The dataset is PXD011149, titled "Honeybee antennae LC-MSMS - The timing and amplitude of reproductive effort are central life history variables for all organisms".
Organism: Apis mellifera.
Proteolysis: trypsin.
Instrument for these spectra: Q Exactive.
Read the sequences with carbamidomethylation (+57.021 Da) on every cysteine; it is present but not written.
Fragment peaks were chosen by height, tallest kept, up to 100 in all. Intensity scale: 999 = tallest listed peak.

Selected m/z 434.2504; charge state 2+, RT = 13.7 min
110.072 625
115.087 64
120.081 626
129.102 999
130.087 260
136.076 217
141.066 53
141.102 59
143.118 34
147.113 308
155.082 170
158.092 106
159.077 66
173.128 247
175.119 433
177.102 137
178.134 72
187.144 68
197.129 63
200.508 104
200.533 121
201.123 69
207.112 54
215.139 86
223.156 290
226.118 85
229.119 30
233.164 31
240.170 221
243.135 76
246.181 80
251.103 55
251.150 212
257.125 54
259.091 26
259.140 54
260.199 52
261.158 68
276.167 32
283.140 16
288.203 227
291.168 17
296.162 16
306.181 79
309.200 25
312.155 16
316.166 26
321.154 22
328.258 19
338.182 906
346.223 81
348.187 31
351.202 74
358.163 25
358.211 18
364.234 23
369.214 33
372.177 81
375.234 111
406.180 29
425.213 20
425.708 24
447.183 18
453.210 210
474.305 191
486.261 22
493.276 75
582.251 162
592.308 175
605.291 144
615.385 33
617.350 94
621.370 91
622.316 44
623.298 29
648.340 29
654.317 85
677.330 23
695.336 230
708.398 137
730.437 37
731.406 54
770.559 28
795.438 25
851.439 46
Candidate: HIIEEVK, confident
Modifications: none | Formula: C39H66N10O12 | Mass error: +0.1 ppm | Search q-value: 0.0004 | Protein: Microtubule-associated protein futsch (LOC725131, A0A7M7SP15) | Residues: 1163-1169 | Stretches of unproven order: none
Assigned peaks:
129.102,y1-18
110.072,H immonium
147.113,y1
223.156,a2
130.087,y1-17
251.150,b2
617.350,y5
372.177,int. IEE
346.223,b3-18
246.181,y2
493.276,b4
622.316,b5
730.437,y6
358.163,int. EEV
364.234,b3
486.261,y4-18